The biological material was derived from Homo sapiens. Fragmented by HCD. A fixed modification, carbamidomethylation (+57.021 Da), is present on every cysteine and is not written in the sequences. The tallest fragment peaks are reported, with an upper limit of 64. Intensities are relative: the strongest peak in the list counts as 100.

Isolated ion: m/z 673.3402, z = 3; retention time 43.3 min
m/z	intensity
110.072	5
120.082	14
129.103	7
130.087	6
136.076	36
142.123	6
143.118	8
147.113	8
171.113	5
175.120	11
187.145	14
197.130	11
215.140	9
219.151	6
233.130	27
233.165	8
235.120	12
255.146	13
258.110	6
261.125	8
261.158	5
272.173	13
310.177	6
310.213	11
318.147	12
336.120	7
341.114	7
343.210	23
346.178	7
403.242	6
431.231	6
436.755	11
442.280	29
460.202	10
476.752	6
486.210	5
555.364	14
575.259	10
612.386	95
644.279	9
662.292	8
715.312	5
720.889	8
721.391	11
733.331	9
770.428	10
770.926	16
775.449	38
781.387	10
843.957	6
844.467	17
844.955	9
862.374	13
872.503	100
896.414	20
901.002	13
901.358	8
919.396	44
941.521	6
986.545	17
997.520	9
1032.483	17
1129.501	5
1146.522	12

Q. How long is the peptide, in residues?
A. A total of 20 residues.

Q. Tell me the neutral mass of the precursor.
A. That works out to 2016.999 Da: (m/z − 1.00728) × 3.

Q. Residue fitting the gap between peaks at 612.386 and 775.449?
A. For a gap of 163.063, the match is tyrosine (Y), with residue mass 163.063.

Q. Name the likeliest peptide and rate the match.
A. PHGPDASAEGLNPYGLVAPR
Reliability: high, 90%

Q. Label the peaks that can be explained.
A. y1 175.120 | y2 272.173 | y3 343.210 | y4 442.280 | y5 555.364 | y6 612.386 | y7 775.449 | y8 872.503 | y8(2+) 436.755 | y9 986.545 | b2 235.120 | b6 575.259 | b7 662.292 | b8 733.331 | b9 862.374 | b10 919.396 | b10(2+) 460.202 | b11 1032.483 | b12 1146.522 | y2-17 255.146 | b5-18 486.210 | b7-18 644.279 | b12-17 1129.501 | internal-GL-28 143.118 | internal-GL 171.113 | internal-PY-28 233.130 | internal-AEG 258.110 | internal-PY 261.125 | internal-PYG 318.147 | internal-PYGL 431.231 | immonium H 110.072 | immonium Y 136.076

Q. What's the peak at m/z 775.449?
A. The m/z 775.449 peak is y7, meaning the last 7 residues (YGLVAPR), charge 1+.

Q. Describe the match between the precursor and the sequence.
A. The error is -1.5 ppm, given a calculated m/z of 673.3412.

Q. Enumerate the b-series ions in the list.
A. b2, b6, b7, b8, b9, b10, b11 and b12.

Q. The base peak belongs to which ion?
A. Peak m/z 872.503 -> y8: the last 8 residues (PYGLVAPR), charge 1+.